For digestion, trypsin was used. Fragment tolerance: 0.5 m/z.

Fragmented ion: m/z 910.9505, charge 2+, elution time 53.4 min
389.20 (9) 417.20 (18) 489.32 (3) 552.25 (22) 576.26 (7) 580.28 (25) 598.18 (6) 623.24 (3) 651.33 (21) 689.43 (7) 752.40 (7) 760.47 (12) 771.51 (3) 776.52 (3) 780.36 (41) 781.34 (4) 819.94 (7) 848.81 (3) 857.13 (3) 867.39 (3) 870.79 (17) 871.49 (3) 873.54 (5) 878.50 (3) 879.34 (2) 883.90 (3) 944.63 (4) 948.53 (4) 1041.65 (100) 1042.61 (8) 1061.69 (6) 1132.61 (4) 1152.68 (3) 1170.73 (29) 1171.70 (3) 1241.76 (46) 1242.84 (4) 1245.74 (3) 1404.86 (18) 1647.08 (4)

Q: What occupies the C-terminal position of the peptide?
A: R (arginine).

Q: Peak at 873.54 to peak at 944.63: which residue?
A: With a residue mass of 71.04, alanine (A) matches the gap of 71.09.

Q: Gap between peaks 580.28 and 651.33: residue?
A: Between the peaks lies a gap of 71.05, matching alanine (A), for which the residue mass is 71.04.

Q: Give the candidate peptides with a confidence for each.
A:
#1 [Gln->pyro-Glu]-QAPHYAEPALALSGAADR (very high)

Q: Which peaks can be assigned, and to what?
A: 489.32: y5, 576.26: y6 +S, 689.43: y7 +L, 760.47: y8 +A, 873.54: y9 +L, 944.63: y10 +A, 1041.65: y11 +P, 1170.73: y12 +E, 1241.76: y13 +A, 1404.86: y14 +Y, 771.51: y15++ +H, 819.94: y16++ +P, 417.20: b4, 580.28: b5 +Y, 651.33: b6 +A, 780.36: b7 +E, 948.53: b9 +PA, 1061.69: b10 +L, 1132.61: b11 +A, 1245.74: b12 +L, 1152.68: y12-H2O, 389.20: a4, 552.25: a5, 752.40: a7, 781.34: b7 13C, 1042.61: y11 13C, 1171.70: y12 13C, 1242.84: y13 13C

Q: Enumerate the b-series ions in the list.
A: b4, b5, b6, b7, b9, b10, b11 and b12.

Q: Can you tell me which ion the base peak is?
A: m/z 1041.65 represents y11, namely the last 11 residues (PALALSGAADR), charge 1+.

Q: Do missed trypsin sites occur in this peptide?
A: It has none.

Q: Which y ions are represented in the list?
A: y5, y6, y7, y8, y9, y10, y11, y12, y13, y14, y15 and y16.